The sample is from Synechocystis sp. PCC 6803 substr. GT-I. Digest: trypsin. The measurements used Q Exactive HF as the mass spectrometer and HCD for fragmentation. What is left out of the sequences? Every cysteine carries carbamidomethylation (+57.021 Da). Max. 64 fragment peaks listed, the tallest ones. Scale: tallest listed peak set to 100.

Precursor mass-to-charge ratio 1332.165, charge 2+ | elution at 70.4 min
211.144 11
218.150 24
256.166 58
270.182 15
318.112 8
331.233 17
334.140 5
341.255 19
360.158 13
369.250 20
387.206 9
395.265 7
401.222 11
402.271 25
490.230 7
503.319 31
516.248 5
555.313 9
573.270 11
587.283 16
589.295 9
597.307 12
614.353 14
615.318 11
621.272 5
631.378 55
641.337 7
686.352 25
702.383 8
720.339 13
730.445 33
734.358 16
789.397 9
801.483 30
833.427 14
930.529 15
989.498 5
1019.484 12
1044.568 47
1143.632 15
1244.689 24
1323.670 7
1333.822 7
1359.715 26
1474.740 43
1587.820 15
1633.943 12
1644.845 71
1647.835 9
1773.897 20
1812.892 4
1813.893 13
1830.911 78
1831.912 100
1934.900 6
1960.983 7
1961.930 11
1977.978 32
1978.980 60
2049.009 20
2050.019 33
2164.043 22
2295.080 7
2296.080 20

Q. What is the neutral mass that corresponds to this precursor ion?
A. M = (m/z − 1.00728) × 2 = 2662.315 Da.

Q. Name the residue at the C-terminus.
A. Lysine, symbol K.

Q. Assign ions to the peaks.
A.
* 1831.912 = y18 13C
* 1830.911 = y18
* 1644.845 = y16
* 1978.980 = y19 13C
* 256.166 = b3
* 631.378 = y6
* 1044.568 = y10
* 1474.740 = y14
* 730.445 = y7
* 2050.019 = y20 13C
* 1977.978 = y19
* 503.319 = y5
* 801.483 = y8
* 1359.715 = y13
* 686.352 = b7
* 402.271 = y4
* 1244.689 = y12
* 218.150 = y2
* 2164.043 = y21
* 369.250 = b4
* 2049.009 = y20
* 1773.897 = y17
* 341.255 = a4
* 331.233 = y3
* 1143.632 = y11
* 1587.820 = y15
* 270.182 = internal-GVI
* 930.529 = y9
* 614.353 = y6-NH3
* 833.427 = b8
* 360.158 = internal-IMD
* 1813.893 = y18-NH3
* 1019.484 = b10
* 597.307 = b6-H2O
* 401.222 = internal-GVIM
* 615.318 = b6
* 318.112 = internal-MDA
* 2295.080 = y22
* 989.498 = y19 2+
* 334.140 = internal-DAF
* 1812.892 = y18-H2O

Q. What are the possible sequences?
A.
1. VGVIMDAFGEGLDDTVNEAVQTAIAK (high, 99%)

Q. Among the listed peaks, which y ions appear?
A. y2, y3, y4, y5, y6, y7, y8, y9, y10, y11, y12, y13, y14, y15, y16, y17, y18, y19, y20, y21 and y22.

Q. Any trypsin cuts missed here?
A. No missed sites.

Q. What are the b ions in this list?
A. b3, b4, b6, b7, b8 and b10.